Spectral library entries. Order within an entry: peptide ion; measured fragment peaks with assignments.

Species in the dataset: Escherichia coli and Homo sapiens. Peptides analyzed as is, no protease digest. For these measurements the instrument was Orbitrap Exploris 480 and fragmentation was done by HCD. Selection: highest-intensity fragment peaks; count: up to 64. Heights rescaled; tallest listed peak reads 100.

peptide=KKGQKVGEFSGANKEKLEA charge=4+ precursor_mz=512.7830
(110.07,8);(120.08,19) (imm(F));(129.10,100) (b2 2+);
(131.08,6);(134.04,7);(159.08,9) (internal-GE-CO);
(173.09,7);(187.07,9) (internal-GE);(195.11,8);
(201.09,44) (y2-H2O);(219.10,6) (y2);(226.12,13);
(240.13,10);(243.13,10) (internal-LE);(258.11,6);
(321.23,11);(326.71,11) (b6-NH3 2+);(335.22,11) (b6 2+);
(413.26,8);(425.25,6) (b4-NH3);(442.28,7) (b4);
(460.28,9) (y4);(490.77,8);(499.74,6);
(500.27,8) (internal-EKLE);(501.79,8) (b9 2+);(504.27,15);
(504.52,9);(508.53,27) (p-NH3 4+);(508.78,31) (p-NH3 4+ isotope);
(523.33,9);(524.61,7);(565.31,6) (b11-NH3 2+);
(570.37,13) (b5);(573.32,6);(573.82,10) (b11 2+);
(574.32,12) (b11 2+ isotope);(589.32,21) (y5);(595.34,9);
(597.31,12) (y11 2+);(597.98,11) (y17 3+);(598.31,15) (y17 3+ isotope);
(604.66,6);(605.00,6);(605.33,8);
(609.34,13) (b12 2+);(611.01,11);(635.01,12);
(640.68,17) (y18 3+);(666.37,7) (b13 2+);(666.85,7);
(690.34,25) (y13 2+);(717.42,10) (y6);(731.38,6);
(739.87,9) (y14 2+);(787.41,7);(794.93,7) (b15 2+);
(795.42,8) (y15-NH3 2+);(821.36,8);(825.42,6);
(868.40,6);(957.50,7);(959.51,7) (y9);
(1046.55,7) (y10)
Certainty: 0.99

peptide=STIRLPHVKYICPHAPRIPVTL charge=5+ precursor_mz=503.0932
(110.07,19) (imm(H));(120.08,18);(129.10,49);
(132.10,100) (y1);(136.08,13) (imm(Y));(159.11,13);
(173.13,53);(187.11,11);(201.12,35);
(203.14,18);(233.15,27) (y2);(384.90,19);
(389.24,16);(403.24,24) (b7 2+);(452.77,9) (b8 2+);
(493.28,18);(493.53,16);(514.80,11);
(516.82,10) (b9 2+);(521.55,17);(521.80,23);
(538.81,11);(539.97,31);(545.81,34);
(546.06,53);(546.31,40);(549.31,19) (b14 3+);
(563.37,11) (internal-PRIPV);(563.58,25);(563.83,38);
(570.58,31);(570.83,45);(571.34,15);
(572.98,15) (b15 3+);(573.32,19) (b15 3+ isotope);(585.09,9);
(591.34,13);(591.59,17);(596.09,11);
(596.34,11);(603.69,17);(627.37,22);
(629.85,12);(657.37,14) (b17 3+);(664.41,10) (internal-PRIPVT);
(682.46,26);(686.06,11);(695.06,23) (b18 3+);
(706.40,15) (b12 2+);(720.37,13);(726.42,10);
(727.41,13) (b19 3+);(751.44,17);(754.92,9) (b13 2+);
(755.42,10) (b13 2+ isotope);(760.44,30) (b20 3+);(776.44,14);
(777.42,15);(804.97,10);(805.48,24);
(806.47,9);(819.44,16);(826.49,9);
(840.49,24)
Certainty: 0.99